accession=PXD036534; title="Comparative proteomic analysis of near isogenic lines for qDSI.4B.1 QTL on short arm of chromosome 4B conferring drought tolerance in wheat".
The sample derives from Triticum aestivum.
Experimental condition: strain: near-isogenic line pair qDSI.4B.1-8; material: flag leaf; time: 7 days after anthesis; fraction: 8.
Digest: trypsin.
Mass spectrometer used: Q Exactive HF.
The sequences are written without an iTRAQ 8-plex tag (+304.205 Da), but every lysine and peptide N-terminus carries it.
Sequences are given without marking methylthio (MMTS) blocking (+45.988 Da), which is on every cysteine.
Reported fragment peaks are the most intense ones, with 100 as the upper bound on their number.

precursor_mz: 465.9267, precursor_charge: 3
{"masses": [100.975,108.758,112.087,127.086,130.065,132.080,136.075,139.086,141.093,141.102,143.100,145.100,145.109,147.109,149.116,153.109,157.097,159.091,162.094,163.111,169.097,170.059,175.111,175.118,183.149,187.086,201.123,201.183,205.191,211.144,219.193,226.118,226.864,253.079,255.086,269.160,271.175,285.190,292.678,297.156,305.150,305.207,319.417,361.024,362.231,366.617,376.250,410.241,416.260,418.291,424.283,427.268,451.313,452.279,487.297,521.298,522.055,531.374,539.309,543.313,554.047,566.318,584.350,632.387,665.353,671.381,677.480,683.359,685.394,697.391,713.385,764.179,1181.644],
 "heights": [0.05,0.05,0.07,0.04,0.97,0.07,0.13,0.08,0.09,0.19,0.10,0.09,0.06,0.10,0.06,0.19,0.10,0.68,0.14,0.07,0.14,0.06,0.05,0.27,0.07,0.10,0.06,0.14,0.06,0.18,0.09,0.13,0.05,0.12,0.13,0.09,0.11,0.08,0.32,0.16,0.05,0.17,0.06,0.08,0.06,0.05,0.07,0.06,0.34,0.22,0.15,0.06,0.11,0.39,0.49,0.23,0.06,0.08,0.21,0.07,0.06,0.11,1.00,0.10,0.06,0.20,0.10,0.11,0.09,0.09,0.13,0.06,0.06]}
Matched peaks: 175.118: y1, 416.260: y4, 487.297: y5, 584.350: y6, 292.678: y6(2+), 671.381: y7, 452.279: b1, 539.309: b2, 271.175: y2-NH3, 521.298: b2-H2O, 424.283: a1, 697.391: a3, 141.102: internal-PA-CO, 169.097: internal-PA, 226.118: internal-PAG, 297.156: internal-PAGA, 410.241: internal-PAGAI, 112.087: R-NH3 immonium, 159.091: W immonium
Sequence: FSWSPAGAIR
Confidence in the match: 99%
Next best: -
Mods: only the fixed ones | Chemical formula: C58[13C]7H98N17[15N]O16 | Monoisotopic mass: 1394.7613 Da | Matched intensity: 48% | Cleavages seen: 7 of 9 | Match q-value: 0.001 | Observed mass: 1394.758 Da | Residues the ladder does not order: G7-I9